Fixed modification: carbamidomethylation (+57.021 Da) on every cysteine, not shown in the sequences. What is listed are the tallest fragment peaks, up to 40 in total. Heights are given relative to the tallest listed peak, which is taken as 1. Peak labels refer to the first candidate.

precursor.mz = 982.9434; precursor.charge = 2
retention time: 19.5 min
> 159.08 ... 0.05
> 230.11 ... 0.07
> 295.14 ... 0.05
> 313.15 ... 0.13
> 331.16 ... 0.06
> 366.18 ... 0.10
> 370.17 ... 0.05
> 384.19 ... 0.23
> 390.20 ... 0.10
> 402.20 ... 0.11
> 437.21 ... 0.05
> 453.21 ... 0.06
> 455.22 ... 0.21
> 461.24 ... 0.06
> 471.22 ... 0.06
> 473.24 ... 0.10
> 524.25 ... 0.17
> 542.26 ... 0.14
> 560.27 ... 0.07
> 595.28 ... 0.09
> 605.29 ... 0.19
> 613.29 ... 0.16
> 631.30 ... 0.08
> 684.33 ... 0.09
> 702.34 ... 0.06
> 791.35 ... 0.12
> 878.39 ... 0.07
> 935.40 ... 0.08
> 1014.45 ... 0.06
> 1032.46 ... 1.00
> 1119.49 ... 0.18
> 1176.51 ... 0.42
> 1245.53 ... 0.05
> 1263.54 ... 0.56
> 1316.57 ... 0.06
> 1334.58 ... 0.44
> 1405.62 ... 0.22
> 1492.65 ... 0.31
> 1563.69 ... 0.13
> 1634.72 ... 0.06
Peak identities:
159.08	b2
230.11	b3
313.15	b4-H2O
331.16	b4
384.19	b5-H2O
390.20	y4
402.20	b5
455.22	b6-H2O
461.24	y5
473.24	b6
542.26	b7-H2O
560.27	b7
605.29	y7
613.29	b8-H2O
631.30	b8
684.33	b9-H2O
702.34	b9
791.35	y9
878.39	y10
935.40	y11
1014.45	y12-H2O
1032.46	y12
1119.49	y13
1176.51	y14
1245.53	y15-H2O
1263.54	y15
1316.57	y16-H2O
1334.58	y16
1405.62	y17
1492.65	y18
1563.69	y19
1634.72	y20
Rank 1: SAATAASAASGSPGSGEGSAGGEK
Confidence: confident
Competing matches: none in contention
PTMs: none | Calculated monoisotopic mass: 1963.8719 Da | Mass error: +0.2 ppm | Share of listed intensity explained: 90% | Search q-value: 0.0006 | Protein match: Transcription intermediary factor 1-beta (Trim28, Q62318) | Protein's organism: Mus musculus | Precursor neutral mass: 1963.872 Da | Cleavage: one end was not made by the enzyme | Order taken from the database: S1-A2, G16-E17, G18-S19, G21-K24

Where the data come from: Sample origin: Mus musculus. Conditions of this sample: strain: Min6; material: pancreatic beta cell line cells; treatment: anti-Flag pull-down; extract: Flag immunoprecipitation eluate. Protease: trypsin. Peptides were fragmented with HCD and the spectra were recorded on Orbitrap Fusion Lumos.